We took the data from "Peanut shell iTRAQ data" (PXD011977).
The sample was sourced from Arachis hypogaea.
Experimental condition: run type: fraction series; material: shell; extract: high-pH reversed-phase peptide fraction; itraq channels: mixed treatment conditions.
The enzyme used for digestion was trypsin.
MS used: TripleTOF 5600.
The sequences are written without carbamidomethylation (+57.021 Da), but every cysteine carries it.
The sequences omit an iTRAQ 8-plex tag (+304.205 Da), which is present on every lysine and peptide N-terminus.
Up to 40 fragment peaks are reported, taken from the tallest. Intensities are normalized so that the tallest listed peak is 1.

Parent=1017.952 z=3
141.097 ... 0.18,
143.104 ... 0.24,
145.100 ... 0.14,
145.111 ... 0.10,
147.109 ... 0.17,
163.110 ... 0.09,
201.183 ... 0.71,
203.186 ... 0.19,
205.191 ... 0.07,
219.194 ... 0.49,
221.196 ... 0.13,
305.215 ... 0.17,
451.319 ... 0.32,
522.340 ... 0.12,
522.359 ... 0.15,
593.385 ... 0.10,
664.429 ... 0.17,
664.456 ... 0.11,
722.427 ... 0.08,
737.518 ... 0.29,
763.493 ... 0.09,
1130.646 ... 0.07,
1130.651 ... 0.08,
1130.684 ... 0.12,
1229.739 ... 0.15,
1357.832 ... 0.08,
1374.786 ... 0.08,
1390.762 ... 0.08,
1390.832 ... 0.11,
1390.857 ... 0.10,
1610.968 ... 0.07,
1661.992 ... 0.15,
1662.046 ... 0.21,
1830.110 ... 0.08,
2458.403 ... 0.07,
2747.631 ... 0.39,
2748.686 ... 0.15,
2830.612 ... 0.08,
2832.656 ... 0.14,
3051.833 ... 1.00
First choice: KYTEVKPALTNMVAAAK (0.99)
Theoretical neutral mass: 3050.8237 Da; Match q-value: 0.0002; Observed mass: 3050.834 Da; Residues the ladder does not order: Y2-E4, P7-A8, L9-M12
Fragment annotation: intact tag 305.215; y1 451.319; y2 522.359; y3 593.385; y4 664.429; b1 737.518; y5 763.493; b4 1130.651; b5 1229.739; b6 1662.046; b8 1830.110; precursor 3051.833